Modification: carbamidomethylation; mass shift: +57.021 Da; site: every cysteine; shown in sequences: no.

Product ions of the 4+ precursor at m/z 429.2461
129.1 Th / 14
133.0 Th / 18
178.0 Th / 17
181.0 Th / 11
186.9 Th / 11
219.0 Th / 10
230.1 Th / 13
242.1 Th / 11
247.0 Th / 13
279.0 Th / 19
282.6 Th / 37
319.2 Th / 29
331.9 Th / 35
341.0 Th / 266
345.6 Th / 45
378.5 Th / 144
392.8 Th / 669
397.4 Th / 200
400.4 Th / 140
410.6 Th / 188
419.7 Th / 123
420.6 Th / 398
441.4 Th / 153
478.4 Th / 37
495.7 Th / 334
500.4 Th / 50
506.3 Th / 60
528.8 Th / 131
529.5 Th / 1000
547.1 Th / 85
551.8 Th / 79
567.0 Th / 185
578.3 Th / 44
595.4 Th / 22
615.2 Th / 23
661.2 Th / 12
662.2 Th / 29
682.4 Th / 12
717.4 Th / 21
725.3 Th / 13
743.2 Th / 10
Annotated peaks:
506.3 → y4
400.4 → y7++
567.0 → y10++
378.5 → y10+++
441.4 → y12+++
495.7 → y13+++
529.5 → y14+++
392.8 → b4
547.1 → y15-H2O+++ or b11-NH3++
Candidates, best first:
1) GATYGK[+4.0251]PVHHGVNQLK[+4.0251]: 0.99
Mods: a SILAC label on K6 and a SILAC label on K16
Mass error: -0.5 ppm
Matched intensity: 59%
Cleavages seen: 6 of 15
Protein match: Large ribosomal subunit protein eL15 (RPL15, P61313)
Protein positions: 78-93
Stretches of unproven order: G1-A2, G5-K6, P7-H9, H10-V12, N13-K16

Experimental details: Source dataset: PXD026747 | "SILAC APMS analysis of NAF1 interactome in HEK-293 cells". Organism: Homo sapiens. The proteins were cleaved with trypsin. MS instrument: LTQ Orbitrap Elite. Expect fragment mass errors of up to 0.5 m/z.